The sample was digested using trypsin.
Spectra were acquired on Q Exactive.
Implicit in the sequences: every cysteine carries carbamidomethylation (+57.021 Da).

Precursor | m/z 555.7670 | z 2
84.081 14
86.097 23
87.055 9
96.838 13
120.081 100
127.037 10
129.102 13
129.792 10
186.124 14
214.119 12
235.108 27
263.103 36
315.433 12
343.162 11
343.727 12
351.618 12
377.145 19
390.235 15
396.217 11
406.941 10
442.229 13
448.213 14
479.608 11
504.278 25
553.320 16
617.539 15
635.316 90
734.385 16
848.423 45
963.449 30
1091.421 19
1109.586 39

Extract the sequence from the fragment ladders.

The precursor, m/z 555.7670 with charge state 2+, has neutral mass 1109.519 Da.

y ladder, read from the C-terminal end, beginning with water plus a proton (19.018):
y? 390.235: +371.217 = residues not identified by this step
y? 504.278: +114.043 = N
y? 635.316: +131.038 = M
y? 734.385: +99.069 = V
y? 848.423: +114.038 = N
y? 963.449: +115.026 = D
Step from the final y ion to the whole peptide (MH+): 147.08 = F

b ladder from the N-terminus, baseline proton = 1.007:
b2 263.103: +262.096 = a gap that fits D + F, or M + M (order open)
b3 377.145: +114.042 = N

These singly charged ions give only part of the sequence: FDNVMN<gap 371.217>.

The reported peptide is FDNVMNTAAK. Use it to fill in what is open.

371.217 = TAAK (calculated 371.217)
Its calculated mass is 1109.518 Da, and the precursor gives 1109.519.

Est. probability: 99%
What each peak is: 120.081 immonium F; 635.316 y6; 848.423 y8; 263.103 b2; 963.449 y9; 235.108 a2; 504.278 y5; 377.145 b3; 734.385 y7; 390.235 y4; 186.124 internal NV-CO; 84.081 immonium K-NH3; 129.102 y1-H2O; 214.119 internal NV; 87.055 immonium N